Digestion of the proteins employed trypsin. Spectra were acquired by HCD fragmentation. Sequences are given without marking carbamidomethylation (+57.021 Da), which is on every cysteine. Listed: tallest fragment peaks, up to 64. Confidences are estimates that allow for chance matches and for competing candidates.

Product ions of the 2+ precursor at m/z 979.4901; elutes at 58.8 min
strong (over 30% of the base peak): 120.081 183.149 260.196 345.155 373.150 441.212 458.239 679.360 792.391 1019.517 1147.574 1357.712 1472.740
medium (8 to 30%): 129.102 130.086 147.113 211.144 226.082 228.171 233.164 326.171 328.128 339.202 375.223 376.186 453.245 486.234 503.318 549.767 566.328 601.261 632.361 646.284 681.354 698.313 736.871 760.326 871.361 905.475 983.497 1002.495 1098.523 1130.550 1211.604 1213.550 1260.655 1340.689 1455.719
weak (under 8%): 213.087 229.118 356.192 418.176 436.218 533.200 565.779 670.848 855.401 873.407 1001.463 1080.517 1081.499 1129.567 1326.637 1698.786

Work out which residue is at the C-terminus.
Lysine (K).

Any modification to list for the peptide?
Yes, as follows: cyclisation to pyroglutamate on the N-terminus.

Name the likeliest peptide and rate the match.
* [Gln->pyro-Glu]-QNFIDPLQNLCEKDLK (near certain)

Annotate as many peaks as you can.
120.081,immonium F
129.102,y1-H2O+
130.086,y1-NH3+
147.113,y1+
183.149,internal-PL-CO
211.144,internal-PL
213.087,internal-DP
226.082,b2+
229.118,internal-ID
260.196,y2+
326.171,internal-IDP
339.202,internal-PLQ
345.155,a3+
356.192,internal-LQN
373.150,b3+
375.223,y3+
376.186,internal-FID
418.176,internal-CEK
453.245,internal-PLQN
458.239,a4+
486.234,b4+
503.318,y4+
533.200,internal-CEKD
565.779,y9-NH3++
566.328,internal-PLQNL
601.261,b5+
632.361,y5+
670.848,y11-NH3++
679.360,y11++
698.313,b6+
736.871,y12++
792.391,y6+
905.475,y7+
1002.495,y8-NH3+
1019.517,y8+
1129.567,y9-H2O+
1130.550,y9-NH3+
1147.574,y9+
1260.655,y10+
1340.689,y11-NH3+
1357.712,y11+
1455.719,y12-NH3+
1472.740,y12+
1698.786,b14+